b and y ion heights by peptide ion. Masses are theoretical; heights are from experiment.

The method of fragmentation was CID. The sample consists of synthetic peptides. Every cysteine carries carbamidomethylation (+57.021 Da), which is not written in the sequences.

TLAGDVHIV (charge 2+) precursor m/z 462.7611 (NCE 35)
<pre>
215.139, 0.34 b2
286.176, 0.08 b3
355.695, 0.02 y7++
368.229, 0.02 y3
404.222, 0.12 b8++
412.237, 0.02 y8++
582.325, 0.02 y5
639.346, 0.17 y6
694.352, 0.01 b7
710.383, 1.00 y7
807.436, 0.03 b8
</pre>

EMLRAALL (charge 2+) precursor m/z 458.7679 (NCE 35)
<pre>
132.102, 0.16 y1
245.186, 1.00 y2
261.090, 0.07 b2
316.223, 0.05 y3
328.726, 0.14 y6++
336.679, 0.05 b6++
374.174, 0.02 b3
387.260, 0.09 y4
393.221, 0.56 b7++
394.247, 0.19 y7++
530.276, 0.05 b4
543.361, 0.21 y5
601.313, 0.05 b5
656.445, 0.28 y6
672.350, 0.33 b6
785.434, 0.56 b7
</pre>

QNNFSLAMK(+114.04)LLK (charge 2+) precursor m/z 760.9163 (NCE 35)
<pre>
243.109, 0.18 b2
260.197, 0.30 y2
357.152, 0.06 b3
373.281, 0.44 y3
409.252, 0.05 y6++
465.794, 0.07 y7++
504.220, 0.61 b4
509.310, 0.26 y8++
574.779, 0.23 b9++
582.844, 0.12 y9++
591.252, 0.09 b5
615.419, 0.18 y4
631.322, 0.44 b10++
639.866, 0.14 y10++
687.864, 0.22 b11++
696.887, 0.38 y11++
704.336, 1.00 b6
746.459, 0.47 y5
775.373, 0.87 b7
817.496, 0.08 y6
906.414, 0.11 b8
930.581, 0.04 y7
1017.612, 0.46 y8
1148.552, 0.47 b9
1164.681, 0.04 y9
1261.636, 0.56 b10
1278.724, 0.24 y10
1374.720, 0.34 b11
1392.767, 0.05 y11
</pre>

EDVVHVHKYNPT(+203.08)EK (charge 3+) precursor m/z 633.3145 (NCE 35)
<pre>
245.077, 0.18 b2
276.155, 0.02 y2
340.174, 0.03 b6++
344.145, 0.10 b3
408.704, 0.02 b7++
443.214, 0.05 b4
472.751, 0.37 b8++
477.724, 0.06 y6++
541.772, 0.40 y7++
554.283, 0.45 b9++
580.273, 0.58 b5
610.301, 1.00 y8++
611.304, 0.81 b10++
659.831, 0.34 b11++
677.335, 0.34 y4
679.341, 0.37 b6
728.365, 0.45 y10++
777.899, 0.63 y11++
791.378, 0.24 y5
811.894, 0.05 b12++
816.400, 0.21 b7
827.433, 0.31 y12++
876.415, 0.16 b13++
884.947, 0.21 y13++
944.495, 0.06 b8
954.441, 0.26 y6
1107.558, 0.03 b9
1219.595, 0.03 y8
1221.601, 0.05 b10
</pre>

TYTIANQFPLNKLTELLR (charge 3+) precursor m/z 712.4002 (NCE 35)
<pre>
265.118, 0.14 b2
265.668, 0.02 y4++
288.203, 0.02 y2
366.166, 0.06 b3
401.287, 0.05 y3
436.782, 0.01 y7++
479.250, 0.04 b4
493.803, 0.05 y8++
530.330, 0.07 y4
550.287, 0.06 b5
598.872, 0.03 y10++
631.377, 0.21 y5
664.330, 0.03 b6
672.406, 0.02 y11++
696.370, 0.06 b12++
736.435, 0.01 y12++
744.461, 0.13 y6
752.912, 0.02 b13++
792.389, 0.01 b7
793.457, 0.17 y13++
803.435, 0.01 b14++
828.975, 0.44 y14++
867.957, 0.02 b15++
872.556, 0.02 y7
885.517, 0.49 y15++
924.499, 0.02 b16++
936.041, 1.00 y16++
939.457, 0.02 b8
981.041, 0.02 b17++
986.599, 0.03 y8
1017.573, 0.02 y17++
1149.594, 0.01 b10
</pre>

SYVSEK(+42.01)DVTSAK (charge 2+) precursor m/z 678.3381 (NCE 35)
<pre>
218.150, 0.01 y2
251.103, 0.22 b2
305.182, 0.19 y3
350.171, 0.17 b3
406.230, 0.27 y4
437.203, 0.04 b4
503.756, 0.05 y9++
505.298, 0.07 y5
553.290, 0.86 y10++
566.246, 0.06 b5
569.767, 0.02 b10++
620.325, 0.19 y6
634.822, 0.03 y11++
736.351, 0.08 b6
790.430, 0.27 y7
851.378, 0.04 b7
919.473, 0.16 y8
950.447, 0.11 b8
1006.505, 1.00 y9
1051.494, 0.18 b9
1105.573, 0.25 y10
1138.526, 0.04 b10
1209.563, 0.05 b11
</pre>

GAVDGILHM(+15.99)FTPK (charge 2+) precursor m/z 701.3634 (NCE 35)
<pre>
244.166, 0.08 y2
343.161, 0.04 b4
345.213, 0.06 y3
400.183, 0.02 b5
445.234, 0.03 y7++
455.726, 0.02 b9++
492.282, 0.03 y4
501.776, 0.01 y8++
513.267, 0.06 b6
530.286, 0.22 y9++
579.784, 0.04 b11++
587.800, 0.13 y10++
626.351, 0.06 b7
628.311, 0.05 b12++
637.334, 0.10 y11++
639.317, 0.10 y5
672.853, 1.00 y12++
763.410, 0.08 b8
776.376, 0.23 y6
889.460, 0.27 y7
910.445, 0.06 b9
1002.544, 0.03 y8
1057.514, 0.04 b10
1059.566, 0.08 y9
1158.561, 0.20 b11
1174.593, 0.06 y10
1255.614, 0.01 b12
</pre>